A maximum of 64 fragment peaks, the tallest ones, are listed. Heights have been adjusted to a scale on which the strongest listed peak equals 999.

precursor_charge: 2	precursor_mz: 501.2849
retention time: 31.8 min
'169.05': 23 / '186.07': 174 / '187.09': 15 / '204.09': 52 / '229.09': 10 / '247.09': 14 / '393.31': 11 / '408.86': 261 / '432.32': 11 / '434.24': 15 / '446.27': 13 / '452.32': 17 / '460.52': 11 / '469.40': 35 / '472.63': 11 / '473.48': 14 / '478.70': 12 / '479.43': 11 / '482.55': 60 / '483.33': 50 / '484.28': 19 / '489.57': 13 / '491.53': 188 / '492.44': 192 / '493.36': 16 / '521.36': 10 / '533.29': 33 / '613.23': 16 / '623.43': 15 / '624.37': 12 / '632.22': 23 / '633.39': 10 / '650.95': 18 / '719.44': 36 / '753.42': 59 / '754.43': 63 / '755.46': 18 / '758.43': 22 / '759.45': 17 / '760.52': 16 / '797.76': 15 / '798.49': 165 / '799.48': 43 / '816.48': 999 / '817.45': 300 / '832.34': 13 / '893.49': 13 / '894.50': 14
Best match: GKPSVTLDGK
Estimated probability: 99%
Mass error: -0.1 ppm
Intensity explained: 71%
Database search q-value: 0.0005
Protein match: Phosphoenolpyruvate-protein phosphotransferase (ptsI, Q183J1)
Order not shown by the fragments: G1-K2, S4-V5, T6-D8, G9-K10
Peak annotations: y_2 204.09, y_5 533.29, y_7 719.44, y_8 816.48, y_8^2 408.86, b_2 186.07, b_5 469.40, b_8 798.49, b_2-NH3 169.05, precursor-H2O^2 492.44, y_8 iso1 817.45

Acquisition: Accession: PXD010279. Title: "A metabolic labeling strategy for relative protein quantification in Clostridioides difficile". Material from Clostridioides difficile 630 was analysed. The sample: strain: 630Δerm; material: cells; extract: cytosolic protein fraction; medium: brain heart infusion (BHI) complex medium; time: late exponential phase; internal standard: 15N-labelled cells grown on 15N-CDCM. Protease for the digest: trypsin. The mass spectrometer used was LTQ Orbitrap Velos, with CID as the fragmentation method. Low-resolution MS/MS; allow 0.5 m/z on fragment masses.